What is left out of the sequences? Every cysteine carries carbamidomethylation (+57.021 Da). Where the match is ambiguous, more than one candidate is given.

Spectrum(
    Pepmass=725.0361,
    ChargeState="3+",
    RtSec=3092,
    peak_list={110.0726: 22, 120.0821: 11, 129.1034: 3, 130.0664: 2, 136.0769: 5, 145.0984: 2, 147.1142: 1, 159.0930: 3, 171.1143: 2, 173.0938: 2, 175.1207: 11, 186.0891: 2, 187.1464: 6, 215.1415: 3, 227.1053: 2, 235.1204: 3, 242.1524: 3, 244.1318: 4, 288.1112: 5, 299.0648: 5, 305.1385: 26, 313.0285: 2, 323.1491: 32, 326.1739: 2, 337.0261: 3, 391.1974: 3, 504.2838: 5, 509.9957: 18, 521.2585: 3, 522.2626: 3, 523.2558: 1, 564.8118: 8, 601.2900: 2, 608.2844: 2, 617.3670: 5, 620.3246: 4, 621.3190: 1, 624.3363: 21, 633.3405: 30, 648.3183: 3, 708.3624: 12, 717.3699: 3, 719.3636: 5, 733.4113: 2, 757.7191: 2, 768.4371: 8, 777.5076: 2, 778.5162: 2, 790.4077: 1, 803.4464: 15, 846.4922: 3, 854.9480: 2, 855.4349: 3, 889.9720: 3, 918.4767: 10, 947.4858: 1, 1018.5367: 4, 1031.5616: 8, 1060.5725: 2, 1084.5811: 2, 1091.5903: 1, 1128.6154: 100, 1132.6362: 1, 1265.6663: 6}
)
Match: EQHASVAGQHPLDWLLTDR (almost certain)
Precursor error: +7.0 ppm
Precursor neutral mass: 2172.086 Da
Stretches of unproven order: E1-H3, A4-Q9, T17-D18
Peak annotations:
- H immonium, 110.0726
- W immonium, 159.0930
- int(VA), 171.1143
- y(1), 175.1207
- int(GQ), 186.0891
- int(LT-28), 187.1464
- int(LT), 215.1415
- int(HP), 235.1204
- y(4)-17^2, 244.1318
- int(GQH), 323.1491
- int(PLD), 326.1739
- y(3), 391.1974
- y(4), 504.2838
- y(9)^2, 564.8118
- y(5), 617.3670
- y(10)-18^2, 624.3363
- y(10)^2, 633.3405
- y(12)-17^2, 717.3699
- precursor-17^3, 719.3636
- y(6), 803.4464
- y(16)^2, 889.9720
- y(7), 918.4767
- y(8), 1031.5616
- y(9), 1128.6154
- y(10), 1265.6663

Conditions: The sample originates from Homo sapiens. Ion dissociation was performed by HCD.